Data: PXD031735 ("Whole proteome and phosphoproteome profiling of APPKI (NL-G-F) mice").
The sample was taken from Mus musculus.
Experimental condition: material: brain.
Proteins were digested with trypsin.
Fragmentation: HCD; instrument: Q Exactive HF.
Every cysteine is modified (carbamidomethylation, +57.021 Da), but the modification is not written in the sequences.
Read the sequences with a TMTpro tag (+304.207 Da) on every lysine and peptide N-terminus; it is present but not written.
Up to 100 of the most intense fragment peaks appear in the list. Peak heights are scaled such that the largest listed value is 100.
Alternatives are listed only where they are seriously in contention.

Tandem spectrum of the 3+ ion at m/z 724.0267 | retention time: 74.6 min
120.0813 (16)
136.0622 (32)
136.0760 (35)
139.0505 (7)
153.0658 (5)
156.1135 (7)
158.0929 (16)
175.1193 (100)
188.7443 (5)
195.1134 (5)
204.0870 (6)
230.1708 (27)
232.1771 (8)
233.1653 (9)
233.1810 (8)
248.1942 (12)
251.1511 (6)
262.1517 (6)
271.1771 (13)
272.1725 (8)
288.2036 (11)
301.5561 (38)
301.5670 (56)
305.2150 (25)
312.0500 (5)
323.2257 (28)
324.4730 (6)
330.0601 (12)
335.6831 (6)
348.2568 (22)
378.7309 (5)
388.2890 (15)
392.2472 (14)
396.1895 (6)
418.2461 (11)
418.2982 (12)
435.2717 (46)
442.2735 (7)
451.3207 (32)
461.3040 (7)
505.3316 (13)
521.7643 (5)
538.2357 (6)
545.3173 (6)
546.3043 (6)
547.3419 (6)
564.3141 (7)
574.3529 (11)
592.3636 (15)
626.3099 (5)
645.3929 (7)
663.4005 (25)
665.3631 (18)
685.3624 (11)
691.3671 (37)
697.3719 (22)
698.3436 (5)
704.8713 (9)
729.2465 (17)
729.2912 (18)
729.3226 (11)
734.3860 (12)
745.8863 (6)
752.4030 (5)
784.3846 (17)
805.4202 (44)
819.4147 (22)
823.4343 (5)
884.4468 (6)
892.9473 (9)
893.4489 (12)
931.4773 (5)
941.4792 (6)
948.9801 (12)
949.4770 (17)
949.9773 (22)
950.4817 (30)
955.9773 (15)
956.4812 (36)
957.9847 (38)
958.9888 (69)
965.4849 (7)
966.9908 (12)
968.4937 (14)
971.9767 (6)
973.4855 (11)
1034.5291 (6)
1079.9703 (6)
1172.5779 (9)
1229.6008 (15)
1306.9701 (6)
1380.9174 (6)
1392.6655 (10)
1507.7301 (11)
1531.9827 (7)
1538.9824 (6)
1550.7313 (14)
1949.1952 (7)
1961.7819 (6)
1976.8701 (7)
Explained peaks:
- y1 +R, 175.1193
- y2 +L, 288.2036
- y3 +F, 435.2717
- y4 +E, 564.3141
- y5 +T, 665.3631
- b1 +S, 392.2472
- b2 +L, 505.3316
- b3 +S, 592.3636
- b4 +A, 663.4005
- y1-NH3, 158.0929
- y2-NH3, 271.1771
- y3-NH3, 418.2461
- y4-H2O, 546.3043
- y6-H3PO4, 734.3860
- y7-H3PO4, 805.4202
- y15-H3PO4(2+), 784.3846
- b3-H2O, 574.3529
- b4-H2O, 645.3929
- b14-H3PO4(2+), 819.4147
- b15-H3PO4(2+), 892.9473
- p-H3PO4(3+), 691.3671
- F immonium, 120.0813
- Y immonium, 136.0760
- cleaved tag, 305.2150
- b15-H3PO4(2+) iso1, 893.4489
Call: SLSAYGGGNRAS(ph)TEFLR - 98%
Elemental formula: C84[13C]7H146N25[15N]2O32P
Mass error: +1.9 ppm
Explained intensity: 36%
Measured neutral mass: 2169.058 Da